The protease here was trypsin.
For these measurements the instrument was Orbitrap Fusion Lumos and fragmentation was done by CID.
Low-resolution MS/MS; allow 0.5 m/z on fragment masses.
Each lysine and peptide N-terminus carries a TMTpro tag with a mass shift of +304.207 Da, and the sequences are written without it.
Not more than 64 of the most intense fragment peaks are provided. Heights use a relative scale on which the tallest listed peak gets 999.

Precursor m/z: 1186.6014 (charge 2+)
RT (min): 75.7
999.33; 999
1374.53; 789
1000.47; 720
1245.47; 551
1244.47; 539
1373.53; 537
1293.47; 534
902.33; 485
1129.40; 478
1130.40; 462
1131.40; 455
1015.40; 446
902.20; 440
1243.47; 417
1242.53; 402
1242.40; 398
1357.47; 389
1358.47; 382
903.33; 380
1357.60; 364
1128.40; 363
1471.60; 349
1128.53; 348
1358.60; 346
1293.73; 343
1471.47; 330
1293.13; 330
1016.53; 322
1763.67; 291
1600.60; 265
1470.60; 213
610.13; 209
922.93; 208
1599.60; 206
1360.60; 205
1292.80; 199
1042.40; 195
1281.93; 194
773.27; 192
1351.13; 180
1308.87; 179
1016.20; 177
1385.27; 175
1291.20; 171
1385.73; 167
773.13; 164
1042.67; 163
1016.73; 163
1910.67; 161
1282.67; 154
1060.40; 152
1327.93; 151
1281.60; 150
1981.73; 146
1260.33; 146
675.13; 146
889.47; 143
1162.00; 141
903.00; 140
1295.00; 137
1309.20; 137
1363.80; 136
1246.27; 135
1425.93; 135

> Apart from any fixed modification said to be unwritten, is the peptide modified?
Modifications to report: none.

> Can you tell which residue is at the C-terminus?
It is arginine (R).

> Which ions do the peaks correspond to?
[(675.13, "y5"), (902.20, "y7"), (999.33, "y8"), (1130.40, "y9"), (1244.47, "y10"), (1357.47, "y11"), (1599.60, "y13"), (610.13, "b3"), (773.27, "b4"), (1015.40, "b6"), (1128.40, "b7"), (1242.53, "b8"), (1373.53, "b9"), (1470.60, "y12 or b10"), (1000.47, "y8 M+1")]

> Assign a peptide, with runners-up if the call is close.
SAFYEILNMPNLNEEQR
Posterior probability: 0.99